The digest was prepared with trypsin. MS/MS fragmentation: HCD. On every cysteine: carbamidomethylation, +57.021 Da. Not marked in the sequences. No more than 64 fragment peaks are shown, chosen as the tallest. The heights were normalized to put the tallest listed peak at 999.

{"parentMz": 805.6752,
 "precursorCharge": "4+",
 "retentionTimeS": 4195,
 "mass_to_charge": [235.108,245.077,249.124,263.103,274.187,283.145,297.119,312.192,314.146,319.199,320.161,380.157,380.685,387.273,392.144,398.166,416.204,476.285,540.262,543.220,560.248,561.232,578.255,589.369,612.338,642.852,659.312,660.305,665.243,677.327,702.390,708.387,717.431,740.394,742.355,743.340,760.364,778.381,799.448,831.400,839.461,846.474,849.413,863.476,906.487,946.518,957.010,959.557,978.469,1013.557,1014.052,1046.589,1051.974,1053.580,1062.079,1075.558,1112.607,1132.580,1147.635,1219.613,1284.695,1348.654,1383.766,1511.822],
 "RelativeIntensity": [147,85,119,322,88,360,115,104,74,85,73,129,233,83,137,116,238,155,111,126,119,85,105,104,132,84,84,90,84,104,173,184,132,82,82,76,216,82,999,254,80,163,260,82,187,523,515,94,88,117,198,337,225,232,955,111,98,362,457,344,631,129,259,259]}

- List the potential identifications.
  QGQTYVTAFTPLTSNVQVHTSLEQLSTIR, 99%

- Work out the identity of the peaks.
  249.124: FT internal | 297.119: b3-NH3 | 312.192: TPL internal | 314.146: b3 | 320.161: TAF internal | 398.166: b4-NH3 | 476.285: y4 | 560.248: b5-H2O | 561.232: b5-NH3 | 578.255: b5 | 589.369: y5 | 612.338: PLTSNV internal | 642.852: y11++ | 659.312: b6-H2O | 660.305: b6-NH3 | 677.327: b6 | 708.387: y19+++ | 717.431: y6 | 760.364: b7-H2O | 778.381: b7 | 831.400: b8-H2O | 846.474: y7 | 849.413: b8 | 906.487: y16++ | 957.010: y17++ | 959.557: y8 | 978.469: b9-H2O | 1013.557: y18++ | 1014.052: y18++ iso1 | 1046.589: y9 | 1062.079: y19++ | 1112.607: y20++ | 1147.635: y10 | 1284.695: y11 | 1383.766: y12 | 1511.822: y13

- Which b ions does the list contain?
  b3, b5, b6, b7 and b8.